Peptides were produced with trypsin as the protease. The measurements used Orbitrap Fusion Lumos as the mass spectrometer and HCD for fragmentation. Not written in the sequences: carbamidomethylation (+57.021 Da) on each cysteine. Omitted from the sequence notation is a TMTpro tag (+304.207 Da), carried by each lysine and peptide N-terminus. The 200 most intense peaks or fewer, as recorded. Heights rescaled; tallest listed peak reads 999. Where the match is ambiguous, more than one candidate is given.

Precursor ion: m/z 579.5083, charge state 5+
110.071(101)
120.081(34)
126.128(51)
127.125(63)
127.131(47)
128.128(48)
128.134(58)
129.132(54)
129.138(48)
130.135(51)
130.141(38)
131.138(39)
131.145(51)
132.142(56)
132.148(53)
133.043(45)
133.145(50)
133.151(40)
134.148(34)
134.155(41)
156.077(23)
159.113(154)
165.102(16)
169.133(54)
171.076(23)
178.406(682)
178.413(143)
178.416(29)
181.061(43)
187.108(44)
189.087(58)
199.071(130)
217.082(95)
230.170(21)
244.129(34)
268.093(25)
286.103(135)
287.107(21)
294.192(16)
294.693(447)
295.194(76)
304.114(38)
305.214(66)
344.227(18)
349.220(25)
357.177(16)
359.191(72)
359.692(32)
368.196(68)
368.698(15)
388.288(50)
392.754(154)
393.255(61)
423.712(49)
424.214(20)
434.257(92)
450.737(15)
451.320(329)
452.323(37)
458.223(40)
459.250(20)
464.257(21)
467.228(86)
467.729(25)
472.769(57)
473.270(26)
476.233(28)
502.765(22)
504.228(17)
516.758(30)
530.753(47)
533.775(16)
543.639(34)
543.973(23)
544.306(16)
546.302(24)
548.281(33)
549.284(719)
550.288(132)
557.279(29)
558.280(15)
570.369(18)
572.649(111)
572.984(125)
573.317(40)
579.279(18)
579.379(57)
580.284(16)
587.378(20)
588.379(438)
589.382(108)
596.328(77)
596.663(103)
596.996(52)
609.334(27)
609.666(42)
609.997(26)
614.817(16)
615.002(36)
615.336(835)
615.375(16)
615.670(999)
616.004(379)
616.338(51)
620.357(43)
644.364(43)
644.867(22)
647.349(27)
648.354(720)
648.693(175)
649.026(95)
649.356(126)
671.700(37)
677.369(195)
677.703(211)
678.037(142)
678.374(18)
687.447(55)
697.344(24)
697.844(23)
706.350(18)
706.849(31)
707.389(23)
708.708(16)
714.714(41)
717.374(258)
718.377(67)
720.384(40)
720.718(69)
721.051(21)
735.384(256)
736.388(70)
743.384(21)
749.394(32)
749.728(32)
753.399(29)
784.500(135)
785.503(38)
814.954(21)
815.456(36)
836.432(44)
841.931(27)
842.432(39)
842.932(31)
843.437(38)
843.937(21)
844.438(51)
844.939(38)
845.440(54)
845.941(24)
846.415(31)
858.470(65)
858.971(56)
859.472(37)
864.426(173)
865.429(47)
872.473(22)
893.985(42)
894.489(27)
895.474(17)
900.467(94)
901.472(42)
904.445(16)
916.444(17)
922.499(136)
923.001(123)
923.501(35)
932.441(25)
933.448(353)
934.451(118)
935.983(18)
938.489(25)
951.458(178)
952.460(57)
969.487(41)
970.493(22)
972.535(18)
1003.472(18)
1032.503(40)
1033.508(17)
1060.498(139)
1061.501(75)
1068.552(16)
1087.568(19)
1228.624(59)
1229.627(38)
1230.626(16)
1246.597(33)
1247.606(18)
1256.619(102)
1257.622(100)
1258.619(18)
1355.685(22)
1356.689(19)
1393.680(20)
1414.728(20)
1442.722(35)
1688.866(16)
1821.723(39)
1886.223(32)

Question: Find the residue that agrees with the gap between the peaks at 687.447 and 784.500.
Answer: The step is 97.053; proline (P) has residue mass 97.053 and matches it.

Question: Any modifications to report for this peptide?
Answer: No, nothing to report.

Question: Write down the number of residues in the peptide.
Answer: Residue count: 21.

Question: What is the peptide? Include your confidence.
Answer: EDVSESVGASGQRPVFCPVHK (0.99)

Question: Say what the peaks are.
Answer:
451.320,y1
588.379,y2
294.693,y2²⁺
687.447,y3
344.227,y3²⁺
784.500,y4
392.754,y4²⁺
472.769,y5²⁺
546.302,y6²⁺
644.364,y8²⁺
814.954,y11²⁺
543.639,y11³⁺
858.470,y12²⁺
572.649,y12³⁺
893.985,y13²⁺
596.328,y13³⁺
922.499,y14²⁺
615.336,y14³⁺
677.369,y16³⁺
720.384,y17³⁺
749.394,y18³⁺
434.257,b1
549.284,b2
648.354,b3
735.384,b4
864.426,b5
951.458,b6
570.369,y2-H2O
464.257,y5-NH3²⁺
717.374,b4-H2O
846.415,b5-H2O
933.448,b6-H2O
620.357,a3
707.389,a4
836.432,a5
159.113,internal VS-CO
187.108,internal VS
189.087,internal SE-CO
199.071,internal SE-H2O
217.082,internal SE
244.129,internal SVG
286.103,internal SES-H2O
304.114,internal SES
504.228,internal PVFC
110.071,imm(H)
120.081,imm(F)
133.043,imm(C(cam))
305.214,intact tag
126.128,tag reporter
127.125,tag reporter
127.131,tag reporter
128.128,tag reporter
128.134,tag reporter
129.132,tag reporter
129.138,tag reporter
130.135,tag reporter
130.141,tag reporter
131.138,tag reporter
131.145,tag reporter
132.142,tag reporter
132.148,tag reporter
133.145,tag reporter
133.151,tag reporter
134.148,tag reporter
134.155,tag reporter
287.107,internal SES-H2O isotope
295.194,y2²⁺ isotope
393.255,y4²⁺ isotope
452.323,y1 isotope
473.270,y5²⁺ isotope
543.973,y11³⁺ isotope
544.306,y11³⁺ 2nd isotope
550.288,b2 isotope
572.984,y12³⁺ isotope
573.317,y12³⁺ 2nd isotope
589.382,y2 isotope
596.663,y13³⁺ isotope
596.996,y13³⁺ 2nd isotope
615.670,y14³⁺ isotope
616.004,y14³⁺ 2nd isotope
616.338,y14³⁺ 3rd isotope
644.867,y8²⁺ isotope
649.356,b3 isotope
677.703,y16³⁺ isotope
678.037,y16³⁺ 2nd isotope
678.374,y16³⁺ 3rd isotope
718.377,b4-H2O isotope
720.718,y17³⁺ isotope
721.051,y17³⁺ 2nd isotope
736.388,b4 isotope
749.728,y18³⁺ isotope
785.503,y4 isotope
815.456,y11²⁺ isotope
858.971,y12²⁺ isotope
859.472,y12²⁺ 2nd isotope
865.429,b5 isotope
894.489,y13²⁺ isotope
923.001,y14²⁺ isotope
923.501,y14²⁺ 2nd isotope
934.451,b6-H2O isotope
952.460,b6 isotope

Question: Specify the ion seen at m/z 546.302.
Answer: What appears at m/z 546.302 is y6²⁺, namely the last 6 residues (FCPVHK), charge 2+.

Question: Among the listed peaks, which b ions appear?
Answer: b1, b2, b3, b4, b5 and b6.

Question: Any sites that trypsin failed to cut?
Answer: No site was missed.